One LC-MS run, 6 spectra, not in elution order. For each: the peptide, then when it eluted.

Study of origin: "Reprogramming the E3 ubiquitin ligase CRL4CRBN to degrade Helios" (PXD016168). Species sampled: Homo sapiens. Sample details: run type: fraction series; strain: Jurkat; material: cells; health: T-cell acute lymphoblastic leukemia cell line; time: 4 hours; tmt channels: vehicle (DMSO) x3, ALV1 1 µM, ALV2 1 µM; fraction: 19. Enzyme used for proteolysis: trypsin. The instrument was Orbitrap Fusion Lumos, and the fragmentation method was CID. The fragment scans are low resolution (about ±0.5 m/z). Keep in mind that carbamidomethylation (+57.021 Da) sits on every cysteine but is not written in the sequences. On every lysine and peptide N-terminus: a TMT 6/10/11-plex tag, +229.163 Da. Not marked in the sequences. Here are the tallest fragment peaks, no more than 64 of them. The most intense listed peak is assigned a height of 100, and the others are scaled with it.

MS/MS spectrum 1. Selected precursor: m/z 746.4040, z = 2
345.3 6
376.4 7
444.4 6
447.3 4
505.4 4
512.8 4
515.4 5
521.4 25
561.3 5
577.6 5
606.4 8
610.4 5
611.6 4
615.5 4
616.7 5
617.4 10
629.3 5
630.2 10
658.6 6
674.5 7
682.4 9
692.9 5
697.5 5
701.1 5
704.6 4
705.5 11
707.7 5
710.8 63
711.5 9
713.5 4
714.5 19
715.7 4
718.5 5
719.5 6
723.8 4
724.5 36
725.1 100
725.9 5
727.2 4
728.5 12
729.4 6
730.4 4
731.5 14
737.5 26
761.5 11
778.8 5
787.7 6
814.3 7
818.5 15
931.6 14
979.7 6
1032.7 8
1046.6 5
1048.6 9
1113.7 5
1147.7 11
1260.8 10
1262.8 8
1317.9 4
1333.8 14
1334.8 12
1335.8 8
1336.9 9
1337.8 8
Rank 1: DTCVILTVEGR
Probability: 99%
Peak labels: b_1 (345.3); y_5 (561.3); b_3 (606.4); y_6 (674.5); b_4 (705.5); precursor-H2O++ (737.5); y_7 (787.7); b_5 (818.5); b_6 (931.6); b_7 (1032.7); y_9 (1046.6); b_8-H2O (1113.7); y_10 (1147.7); b_9 (1260.8); b_10 (1317.9)
RT (min): 94.0

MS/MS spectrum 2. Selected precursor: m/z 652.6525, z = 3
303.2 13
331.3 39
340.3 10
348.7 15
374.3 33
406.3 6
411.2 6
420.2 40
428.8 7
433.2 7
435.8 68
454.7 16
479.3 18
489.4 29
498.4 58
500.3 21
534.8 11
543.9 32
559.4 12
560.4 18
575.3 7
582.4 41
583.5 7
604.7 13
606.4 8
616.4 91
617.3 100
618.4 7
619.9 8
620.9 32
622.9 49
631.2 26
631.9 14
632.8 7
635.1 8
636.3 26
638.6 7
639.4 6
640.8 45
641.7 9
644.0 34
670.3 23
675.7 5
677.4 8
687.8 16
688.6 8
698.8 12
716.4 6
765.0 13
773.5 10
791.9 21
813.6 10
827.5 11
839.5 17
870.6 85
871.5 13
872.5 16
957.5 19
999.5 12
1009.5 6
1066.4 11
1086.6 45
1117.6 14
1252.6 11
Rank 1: TPPGPCCSPGVGWAQR
Probability: 99%
Peak labels: y_2 (303.2); b_1 (331.3); b_5++ (340.3); y_3 (374.3); b_6++ (420.2); y_8++ (435.8); y_9++ (479.3); b_7++ (500.3); b_8-H2O++ (534.8); b_8++ (543.9); y_10++ (559.4); y_4 (560.4); b_4 (582.4); y_5 (617.3); y_5 isotope (618.4); b_10++ (620.9); b_11++ (670.3); y_12++ (687.8); b_12++ (698.8); y_14++ (765.0); y_7 (773.5); b_13++ (791.9); y_15++ (813.6); b_14++ (827.5); b_6 (839.5); y_8 (870.6); y_8 isotope (871.5); y_9 (957.5); b_7 (999.5); b_8 (1086.6); y_10 (1117.6)
RT (min): 73.6

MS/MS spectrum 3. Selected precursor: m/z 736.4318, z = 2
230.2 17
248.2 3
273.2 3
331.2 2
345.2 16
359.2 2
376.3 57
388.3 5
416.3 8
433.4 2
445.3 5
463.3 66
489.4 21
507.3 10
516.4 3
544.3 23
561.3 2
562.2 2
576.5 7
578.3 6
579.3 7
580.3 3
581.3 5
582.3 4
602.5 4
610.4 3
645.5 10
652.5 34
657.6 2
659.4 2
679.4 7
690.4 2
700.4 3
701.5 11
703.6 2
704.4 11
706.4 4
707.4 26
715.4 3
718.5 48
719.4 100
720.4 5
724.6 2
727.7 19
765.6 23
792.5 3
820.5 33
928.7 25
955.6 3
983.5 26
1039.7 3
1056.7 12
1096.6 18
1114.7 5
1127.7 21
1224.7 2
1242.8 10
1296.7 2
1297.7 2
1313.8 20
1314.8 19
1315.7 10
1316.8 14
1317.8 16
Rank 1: DAQYLYLK
Probability: 99%
Peak labels: b_1 (345.2); y_1-NH3 (359.2); y_1 (376.3); a_2 (388.3); b_2 (416.3); y_2 (489.4); a_3 (516.4); b_3 (544.3); y_3 (652.5); a_4 (679.4); b_4-NH3 (690.4); b_4 (707.4); precursor-H2O++ (727.7); y_4 (765.6); a_5 (792.5); b_5 (820.5); y_5 (928.7); a_6 (955.6); b_6 (983.5); y_6-NH3 (1039.7); y_6 (1056.7); b_7 (1096.6); y_7 (1127.7)
RT (min): 113.7

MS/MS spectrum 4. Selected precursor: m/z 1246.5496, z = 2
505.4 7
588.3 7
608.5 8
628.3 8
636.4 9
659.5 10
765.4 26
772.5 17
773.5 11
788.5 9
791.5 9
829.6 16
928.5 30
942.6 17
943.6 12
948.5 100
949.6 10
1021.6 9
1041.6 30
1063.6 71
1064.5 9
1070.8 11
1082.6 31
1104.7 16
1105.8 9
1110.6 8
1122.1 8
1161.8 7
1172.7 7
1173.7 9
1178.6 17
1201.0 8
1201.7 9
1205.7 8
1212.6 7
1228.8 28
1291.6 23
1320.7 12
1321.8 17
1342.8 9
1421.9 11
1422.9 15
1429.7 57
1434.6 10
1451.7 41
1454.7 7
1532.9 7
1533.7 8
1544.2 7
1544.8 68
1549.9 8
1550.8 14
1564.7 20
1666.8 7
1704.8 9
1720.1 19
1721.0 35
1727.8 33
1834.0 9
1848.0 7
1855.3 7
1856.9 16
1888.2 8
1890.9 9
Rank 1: DAGYEYLCIDDCWMAPQR
Probability: 99%
Peak labels: a_4 (608.5); b_4 (636.4); b_5 (765.4); y_6 (788.5); b_6 (928.5); y_7 (948.5); y_7 isotope (949.6); b_7 (1041.6); y_8 (1063.6); y_8 isotope (1064.5); a_8 (1173.7); y_9 (1178.6); b_8 (1201.7); y_10 (1291.6); b_10 (1429.7); y_11-NH3 (1434.6); y_11 (1451.7); b_11 (1544.8); y_12 (1564.7); b_12 (1704.8); y_13 (1727.8); y_14 (1856.9); b_13 (1890.9)
RT (min): 176.6

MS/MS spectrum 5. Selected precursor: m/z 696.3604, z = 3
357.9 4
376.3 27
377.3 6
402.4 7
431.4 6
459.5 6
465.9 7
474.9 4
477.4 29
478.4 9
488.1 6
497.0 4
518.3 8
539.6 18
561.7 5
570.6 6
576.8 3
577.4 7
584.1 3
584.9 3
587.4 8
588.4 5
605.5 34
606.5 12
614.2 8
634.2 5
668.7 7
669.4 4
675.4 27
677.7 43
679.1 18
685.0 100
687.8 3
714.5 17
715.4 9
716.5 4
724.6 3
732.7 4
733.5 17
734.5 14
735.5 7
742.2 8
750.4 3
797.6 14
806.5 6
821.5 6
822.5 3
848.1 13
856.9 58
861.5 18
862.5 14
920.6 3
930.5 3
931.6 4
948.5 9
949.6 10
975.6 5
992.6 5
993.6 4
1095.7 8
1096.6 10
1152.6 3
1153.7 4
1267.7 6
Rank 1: CQPVFSFGNSEQTK
Probability: 99%
Peak labels: y_1 (376.3); y_1 isotope (377.3); y_2 (477.4); y_2 isotope (478.4); y_7++ (497.0); b_2 (518.3); b_7-H2O++ (539.6); y_8++ (570.6); a_3 or y_3-H2O (587.4); y_3 (605.5); y_3 isotope (606.5); y_9++ (614.2); b_10++ (677.7); b_4 (714.5); b_4 isotope (715.4); y_4 (734.5); y_4 isotope (735.5); y_5 (821.5); y_5 isotope (822.5); b_5 (861.5); a_6 (920.6); b_6-H2O (930.5); b_6-NH3 (931.6); b_6 (948.5); y_7 (992.6); b_7 (1095.7); b_8 (1152.6)
RT (min): 109.7

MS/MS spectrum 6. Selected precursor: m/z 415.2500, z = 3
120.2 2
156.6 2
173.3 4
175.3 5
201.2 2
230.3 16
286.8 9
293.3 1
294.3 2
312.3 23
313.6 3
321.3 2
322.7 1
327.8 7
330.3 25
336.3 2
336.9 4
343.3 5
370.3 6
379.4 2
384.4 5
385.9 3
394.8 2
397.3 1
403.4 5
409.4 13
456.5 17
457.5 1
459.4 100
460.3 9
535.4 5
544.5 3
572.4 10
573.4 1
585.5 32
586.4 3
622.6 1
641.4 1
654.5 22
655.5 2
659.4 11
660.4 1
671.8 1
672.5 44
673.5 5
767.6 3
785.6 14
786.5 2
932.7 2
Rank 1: LLESIFHR
Probability: 99%
Peak labels: immonium F (120.2); y_1 (175.3); y_3++ (230.3); y_4++ (286.8); y_2-H2O (294.3); y_2 (312.3); b_4-H2O++ (327.8); y_5++ (330.3); b_4++ (336.9); b_1 (343.3); b_5-H2O++ (384.4); y_6-H2O++ (385.9); precursor-H2O+++ (409.4); b_2 (456.5); b_2 isotope (457.5); y_3 (459.4); y_3 isotope (460.3); b_7++ (535.4); y_4 (572.4); y_4 isotope (573.4); b_3 (585.5); b_3 isotope (586.4); b_4-H2O (654.5); b_4-H2O isotope (655.5); y_5 (659.4); y_5 isotope (660.4); b_4 (672.5); b_4 isotope (673.5); b_5-H2O (767.6); b_5 (785.6); b_5 isotope (786.5); b_6 (932.7)
RT (min): 138.4